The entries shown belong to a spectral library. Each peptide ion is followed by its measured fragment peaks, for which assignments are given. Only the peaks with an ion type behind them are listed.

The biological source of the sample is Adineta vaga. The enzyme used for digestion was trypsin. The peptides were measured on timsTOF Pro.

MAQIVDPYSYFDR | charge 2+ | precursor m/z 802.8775
242.150 22 QI internal
290.146 34 y(2)
303.148 40 a(3)
313.188 26 AQI internal
331.144 586 b(3)
341.221 20 QIV internal
412.256 37 AQIV internal
416.234 172 a(4)
427.204 20 b(4)-NH3
437.218 52 y(3)
444.229 336 b(4)
456.247 58 QIVD internal
474.217 72 y(7)²⁺
515.302 59 a(5)
526.273 33 b(5)-NH3
531.736 23 y(8)²⁺
543.297 136 b(5)
600.278 94 y(4)
641.298 20 b(6)-NH3
658.324 147 b(6)
687.310 131 y(5)
692.832 139 y(11)-H2O²⁺
701.834 62 y(11)²⁺
850.376 86 y(6)
929.414 22 y(7)-H2O
947.427 999 y(7)
1044.438 24 y(8)-H2O
1045.437 24 y(8)-NH3
1062.450 697 y(8)
1161.522 485 y(9)
1274.607 162 y(10)
1402.671 33 y(11)
Confidence: 0.99

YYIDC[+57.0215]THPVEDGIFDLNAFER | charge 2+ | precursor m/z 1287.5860
299.137 58 a(2)
327.137 52 b(2)
451.229 105 y(3)
522.269 134 y(4)
555.245 119 b(4)
636.307 80 y(5)
687.276 73 a(5)
715.267 54 b(5)
749.395 941 y(6)
811.403 55 y(14)²⁺
816.326 117 b(6)
864.422 91 y(7)
871.419 71 y(15)-NH3²⁺
879.920 139 y(15)²⁺
925.388 287 a(7)
930.445 80 y(16)²⁺
935.372 346 b(7)-H2O
953.381 999 b(7)
1010.465 207 y(17)²⁺
1010.971 460 y(17)²⁺ M+1
1067.974 186 y(18)²⁺
1124.516 104 y(19)²⁺
1181.590 555 y(10)
1278.573 423 p-H2O²⁺
1296.627 106 y(11)
1393.568 44 b(11)
1621.782 200 y(14)
Confidence: 0.99